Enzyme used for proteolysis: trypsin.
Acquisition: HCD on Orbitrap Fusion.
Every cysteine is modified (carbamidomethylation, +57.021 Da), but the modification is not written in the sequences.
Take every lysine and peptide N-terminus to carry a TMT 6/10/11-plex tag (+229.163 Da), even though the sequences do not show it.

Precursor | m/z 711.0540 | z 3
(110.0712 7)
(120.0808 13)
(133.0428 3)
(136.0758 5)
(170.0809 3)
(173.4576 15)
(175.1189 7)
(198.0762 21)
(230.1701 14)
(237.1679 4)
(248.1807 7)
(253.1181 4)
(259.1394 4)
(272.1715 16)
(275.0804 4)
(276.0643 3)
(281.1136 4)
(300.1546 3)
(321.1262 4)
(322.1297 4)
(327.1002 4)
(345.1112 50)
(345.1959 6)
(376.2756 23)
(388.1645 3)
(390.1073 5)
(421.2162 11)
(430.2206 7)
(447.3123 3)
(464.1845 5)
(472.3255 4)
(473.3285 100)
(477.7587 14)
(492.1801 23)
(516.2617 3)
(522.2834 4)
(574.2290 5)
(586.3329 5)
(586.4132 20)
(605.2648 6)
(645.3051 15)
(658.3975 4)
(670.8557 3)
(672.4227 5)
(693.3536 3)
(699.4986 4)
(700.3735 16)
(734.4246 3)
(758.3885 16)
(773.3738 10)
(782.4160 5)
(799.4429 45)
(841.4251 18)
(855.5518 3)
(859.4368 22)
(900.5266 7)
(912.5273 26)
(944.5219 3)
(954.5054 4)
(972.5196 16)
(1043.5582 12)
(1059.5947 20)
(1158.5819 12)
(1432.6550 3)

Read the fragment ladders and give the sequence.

The precursor's neutral mass is 2130.140 Da, given m/z 711.0540 and charge 3+.

From the C-terminus, the y series, with water plus one proton (19.018) as its origin:
y1 376.2756: +357.2578 = K(+229.16)
y2 473.3285: +97.0529 = P
y3 586.4132: +113.0847 = L/I
y4 699.4986: +113.0854 = L/I
Interval from the last y ion to the full peptide (MH+): 1431.65 = a gap, not read here

b series | from N-terminus | start H+ (1.007):
b1 345.1959: +344.1886 = D with the terminal +229.16
b3 516.2617: +171.0658 = a gap, perhaps G + N
b4 645.3051: +129.0434 = E
b5 758.3885: +113.0834 = L/I
b6 859.4368: +101.0483 = T
b7 972.5196: +113.0828 = L/I
b8 1043.5582: +71.0386 = A
b9 1158.5819: +115.0237 = D
b11 1432.6550: +274.0731 = a gap, perhaps C(+57.02) + N

Sequence with mass gaps: D(171.0658 Da)ELTLAD(274.0731 Da)LLPK. Mass does not tell L from I, so L stands for either.

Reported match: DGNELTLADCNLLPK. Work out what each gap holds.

171.0658 = GN (calculated 171.064)
274.0731 = C(+57.02)N (calculated 274.074)
Calculated mass 2130.140 Da; observed 2130.140 Da.

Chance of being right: 0.99
Interpreted peaks:
ion	m/z
Imm-C(cam)	133.04
intact tag	230.17
y2 2+	237.17
internal-CN	275.08
internal-DC	276.06
internal-LAD	300.15
b1	345.20
y1	376.28
internal-CNL	388.16
internal-DCN	390.11
y2	473.33
b3	516.26
y3	586.41
b4	645.31
y4	699.50
b5	758.39
y12-H2O 2+	799.44
b6-H2O	841.43
b6	859.44
a7	944.52
b7-H2O	954.51
b7	972.52
b8	1043.56
b9	1158.58
b11	1432.66